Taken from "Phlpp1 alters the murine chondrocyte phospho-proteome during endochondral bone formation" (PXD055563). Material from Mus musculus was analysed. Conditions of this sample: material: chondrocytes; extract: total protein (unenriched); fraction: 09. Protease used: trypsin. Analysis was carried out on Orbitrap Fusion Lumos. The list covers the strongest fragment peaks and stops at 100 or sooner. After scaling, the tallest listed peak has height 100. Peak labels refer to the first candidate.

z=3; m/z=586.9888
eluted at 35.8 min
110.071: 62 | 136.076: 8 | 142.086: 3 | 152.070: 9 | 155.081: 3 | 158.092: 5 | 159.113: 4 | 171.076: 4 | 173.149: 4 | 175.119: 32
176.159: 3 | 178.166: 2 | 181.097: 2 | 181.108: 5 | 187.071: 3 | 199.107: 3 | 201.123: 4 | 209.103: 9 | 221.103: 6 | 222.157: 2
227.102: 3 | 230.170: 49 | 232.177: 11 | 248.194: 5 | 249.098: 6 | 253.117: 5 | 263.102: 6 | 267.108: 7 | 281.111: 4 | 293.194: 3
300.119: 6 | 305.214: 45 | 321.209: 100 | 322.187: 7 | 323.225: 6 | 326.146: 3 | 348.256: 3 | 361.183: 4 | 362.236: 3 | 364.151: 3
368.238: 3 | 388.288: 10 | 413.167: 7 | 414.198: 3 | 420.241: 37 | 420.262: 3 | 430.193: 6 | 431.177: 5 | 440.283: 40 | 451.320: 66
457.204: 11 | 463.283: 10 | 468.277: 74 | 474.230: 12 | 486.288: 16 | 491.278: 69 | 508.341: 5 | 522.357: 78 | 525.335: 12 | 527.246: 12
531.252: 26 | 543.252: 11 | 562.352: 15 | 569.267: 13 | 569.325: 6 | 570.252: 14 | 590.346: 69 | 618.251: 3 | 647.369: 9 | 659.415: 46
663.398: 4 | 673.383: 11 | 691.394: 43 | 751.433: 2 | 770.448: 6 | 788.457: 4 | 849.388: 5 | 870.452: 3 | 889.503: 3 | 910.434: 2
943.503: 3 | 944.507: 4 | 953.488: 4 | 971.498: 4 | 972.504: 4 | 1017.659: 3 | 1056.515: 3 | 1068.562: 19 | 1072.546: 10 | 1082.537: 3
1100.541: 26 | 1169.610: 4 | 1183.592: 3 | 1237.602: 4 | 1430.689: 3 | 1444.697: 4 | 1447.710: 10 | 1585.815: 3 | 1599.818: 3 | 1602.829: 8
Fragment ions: -
Proposed peptide: unidentified
Neutral mass: 1757.945 Da